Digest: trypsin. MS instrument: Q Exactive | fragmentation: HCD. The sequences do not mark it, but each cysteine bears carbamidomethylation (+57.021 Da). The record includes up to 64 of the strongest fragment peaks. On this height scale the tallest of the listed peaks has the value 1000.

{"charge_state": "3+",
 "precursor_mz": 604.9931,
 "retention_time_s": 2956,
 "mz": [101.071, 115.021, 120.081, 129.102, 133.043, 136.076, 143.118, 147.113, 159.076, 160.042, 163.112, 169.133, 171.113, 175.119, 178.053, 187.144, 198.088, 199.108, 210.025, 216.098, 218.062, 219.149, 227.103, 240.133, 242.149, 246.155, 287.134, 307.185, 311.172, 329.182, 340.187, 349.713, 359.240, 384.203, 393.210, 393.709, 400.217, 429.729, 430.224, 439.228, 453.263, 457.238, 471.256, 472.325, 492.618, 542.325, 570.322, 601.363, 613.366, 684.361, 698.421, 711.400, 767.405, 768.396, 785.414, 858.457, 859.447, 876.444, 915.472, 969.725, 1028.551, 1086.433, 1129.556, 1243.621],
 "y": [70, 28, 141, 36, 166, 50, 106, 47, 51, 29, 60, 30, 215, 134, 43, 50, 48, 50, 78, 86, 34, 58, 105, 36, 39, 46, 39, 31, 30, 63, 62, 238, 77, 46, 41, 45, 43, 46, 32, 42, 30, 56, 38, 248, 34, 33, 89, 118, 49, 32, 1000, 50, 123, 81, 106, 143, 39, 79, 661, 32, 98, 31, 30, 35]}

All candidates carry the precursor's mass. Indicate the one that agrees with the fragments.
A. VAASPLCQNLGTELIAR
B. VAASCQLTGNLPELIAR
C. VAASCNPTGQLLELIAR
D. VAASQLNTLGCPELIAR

Pick D, VAASQLNTLGCPELIAR.

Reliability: 99%
Peak identities: 175.12 is y1, 246.16 is y2, 359.24 is y3, 472.33 is y4, 601.36 is y5, 698.42 is y6, 349.71 is y6++, 858.46 is y7, 429.73 is y7++, 915.47 is y8, 1028.55 is y9, 171.11 is b2, 242.15 is b3, 329.18 is b4, 457.24 is b5, 570.32 is b6, 684.36 is b7, 785.41 is b8, 311.17 is b4-H2O, 439.23 is b5-H2O, 767.41 is b8-H2O, 768.40 is b8-NH3, 143.12 is a2, 542.33 is a6, 159.08 is int AS, 198.09 is int SQ-H2O, 199.11 is int PE-CO, 216.10 is int SQ, 227.10 is int PE, 287.13 is int ASQ, 340.19 is int PEL, 400.22 is int ASQL, 101.07 is Q immonium, 133.04 is C(cam) immonium